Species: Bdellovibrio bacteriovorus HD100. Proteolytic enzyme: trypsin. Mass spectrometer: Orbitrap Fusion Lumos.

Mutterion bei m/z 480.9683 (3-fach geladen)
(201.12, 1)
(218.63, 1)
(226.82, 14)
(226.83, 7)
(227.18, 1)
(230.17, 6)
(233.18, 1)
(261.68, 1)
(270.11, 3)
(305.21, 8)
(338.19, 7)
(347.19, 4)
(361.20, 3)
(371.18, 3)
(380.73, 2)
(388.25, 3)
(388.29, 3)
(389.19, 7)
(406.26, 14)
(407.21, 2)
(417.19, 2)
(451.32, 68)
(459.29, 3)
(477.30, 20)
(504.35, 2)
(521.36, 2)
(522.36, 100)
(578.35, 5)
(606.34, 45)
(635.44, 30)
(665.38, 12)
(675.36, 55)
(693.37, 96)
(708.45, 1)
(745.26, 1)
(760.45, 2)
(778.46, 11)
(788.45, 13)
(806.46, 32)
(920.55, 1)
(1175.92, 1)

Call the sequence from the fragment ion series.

Precursor at m/z 480.9683 and 3+, hence neutral mass 1439.883 Da.

y series read C-terminus first; origin at water plus a proton (19.018):
y1 451.32: +432.30 = K(+304.21)
y2 522.36: +71.04 = A
y3 635.44: +113.08 = L/I
What remains between the final y ion and the whole peptide (MH+)? 805.45 = residues left unassigned

In the b series, reading runs from the N-terminus and begins at a proton (1.007):
b1 406.26: +405.25 = T with the terminal +304.21
b2 477.30: +71.04 = A
b3 606.34: +129.04 = E
b4 693.37: +87.03 = S
b5 806.46: +113.09 = L/I
Gap from the last b ion to MH+ - H2O: 616.42 = residues left unassigned

The peptide that matches is (tmtpro)-TAESILAK(tmtpro), with a calculated mass of 1439.884 Da. These steps cannot tell L from I.

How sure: 0.99
Peak labels:
y2 522.36
b4 693.37
y1 451.32
b4-18 675.36
b3 606.34
b5 806.46
y3 635.44
b2 477.30
b1 406.26
b5-18 788.45
a4 665.38
a5 778.46
intact tag 305.21
a3 578.35
b2-18 459.29
y2-18 504.35
int IL 227.18
int SI 201.12
y2^2 261.68